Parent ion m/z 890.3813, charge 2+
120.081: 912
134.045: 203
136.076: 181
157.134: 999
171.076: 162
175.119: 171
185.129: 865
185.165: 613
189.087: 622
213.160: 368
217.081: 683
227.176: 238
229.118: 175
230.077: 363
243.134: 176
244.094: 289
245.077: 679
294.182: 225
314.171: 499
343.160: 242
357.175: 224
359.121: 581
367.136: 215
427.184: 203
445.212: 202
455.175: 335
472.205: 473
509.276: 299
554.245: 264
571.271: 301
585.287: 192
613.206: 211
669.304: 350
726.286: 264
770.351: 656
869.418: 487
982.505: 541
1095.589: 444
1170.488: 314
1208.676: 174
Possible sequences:
- ALEMIDMHGGDLFSED	90%
Modified residues: none
Chemical formula: C75H114N18O28S2
Mass error: -0.6 ppm
Intensity explained: 36%
Bond coverage: 5 of 15
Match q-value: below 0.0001
Protein's organism: Proteus mirabilis
Observed mass: 1778.748 Da
Annotation: 120.081 -> Imm-F, 134.045 -> y1, 157.134 -> a2, 185.129 -> b2, 230.077 -> int(GGD), 245.077 -> y2-H2O, 314.171 -> b3, 343.160 -> int(GGDL), 367.136 -> int(HGGD), 445.212 -> b4, 1170.488 -> b11
Another precursor seems to contribute: VLDNEIILVTC(+57.02)GSAFK (2+, m/z 889.97): 213.160 -> b2, 294.182 -> y2, 509.276 -> y5, 571.271 -> b5, 669.304 -> y6, 770.351 -> y7, 869.418 -> y8, 982.505 -> y9, 1095.589 -> y10, 1208.676 -> y11

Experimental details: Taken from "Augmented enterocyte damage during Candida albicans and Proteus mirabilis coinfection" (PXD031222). Species listed for the study: Candida albicans and Proteus mirabilis HI4320. Experimental condition: strain: HI4320; medium: KBM cell culture medium; treatment: none (unconditioned medium); time: 5 h. The proteins underwent trypsin digestion. MS instrument: Q Exactive HF.